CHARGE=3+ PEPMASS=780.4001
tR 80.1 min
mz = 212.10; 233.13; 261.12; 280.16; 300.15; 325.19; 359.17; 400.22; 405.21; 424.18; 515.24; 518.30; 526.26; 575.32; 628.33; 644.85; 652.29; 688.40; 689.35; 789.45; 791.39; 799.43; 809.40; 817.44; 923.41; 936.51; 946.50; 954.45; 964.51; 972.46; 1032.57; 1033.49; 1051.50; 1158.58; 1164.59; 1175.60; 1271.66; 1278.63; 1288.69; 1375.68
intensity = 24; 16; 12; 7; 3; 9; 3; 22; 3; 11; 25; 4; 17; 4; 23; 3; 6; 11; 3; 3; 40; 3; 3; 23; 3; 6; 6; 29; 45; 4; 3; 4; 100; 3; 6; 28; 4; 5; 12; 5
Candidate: unidentified
Measured neutral mass: 2338.178 Da

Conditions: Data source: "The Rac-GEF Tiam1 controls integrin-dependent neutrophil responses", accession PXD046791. The sample analysed here came from Mus musculus. The sample: material: neutrophils; treatment: fMLP; bait GST-Rac1-G15A; extract: GST-Rac1-G15A pull-down, high-pH reversed-phase fractions. The protein sample was treated with trypsin for digestion. The instrument was Orbitrap Fusion Lumos, and the fragmentation method was HCD.